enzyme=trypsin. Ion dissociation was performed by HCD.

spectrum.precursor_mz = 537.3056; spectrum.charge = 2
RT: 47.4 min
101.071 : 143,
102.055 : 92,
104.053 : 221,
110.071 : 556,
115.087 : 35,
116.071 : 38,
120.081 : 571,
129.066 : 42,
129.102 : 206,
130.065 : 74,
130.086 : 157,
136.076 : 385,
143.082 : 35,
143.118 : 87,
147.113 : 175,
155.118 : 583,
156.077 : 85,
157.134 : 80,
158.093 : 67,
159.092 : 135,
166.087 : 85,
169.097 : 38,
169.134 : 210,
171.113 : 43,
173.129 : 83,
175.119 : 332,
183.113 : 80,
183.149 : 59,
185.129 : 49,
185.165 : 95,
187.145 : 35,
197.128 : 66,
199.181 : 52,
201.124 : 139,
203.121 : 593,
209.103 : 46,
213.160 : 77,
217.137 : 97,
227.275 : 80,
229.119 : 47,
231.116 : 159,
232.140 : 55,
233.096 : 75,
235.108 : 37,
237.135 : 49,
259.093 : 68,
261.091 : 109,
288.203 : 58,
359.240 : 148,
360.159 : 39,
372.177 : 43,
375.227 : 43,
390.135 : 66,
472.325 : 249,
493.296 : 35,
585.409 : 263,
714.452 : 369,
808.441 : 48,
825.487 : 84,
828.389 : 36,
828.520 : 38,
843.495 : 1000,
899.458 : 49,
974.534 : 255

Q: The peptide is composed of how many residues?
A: Number of residues: 9.

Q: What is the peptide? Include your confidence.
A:
1) VMEEILALR (confident)

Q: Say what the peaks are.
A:
ion	m/z
y1+	175.12
y2+	288.20
y3+	359.24
y4+	472.33
y5+	585.41
y6+	714.45
y7+	843.50
y8+	974.53
b2+	231.12
b3+	360.16
y1-NH3+	158.09
y7-H2O+	825.49
a2+	203.12
internal-LA-CO	157.13
internal-LA	185.13
internal-ME-CO	233.10
internal-EE	259.09
internal-ME	261.09
internal-EEI	372.18
internal-MEE	390.14
imm(E)	102.06
imm(M)	104.05

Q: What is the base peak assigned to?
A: Identity of m/z 843.495: y7+ - the last 7 residues (EEILALR), charge 1+.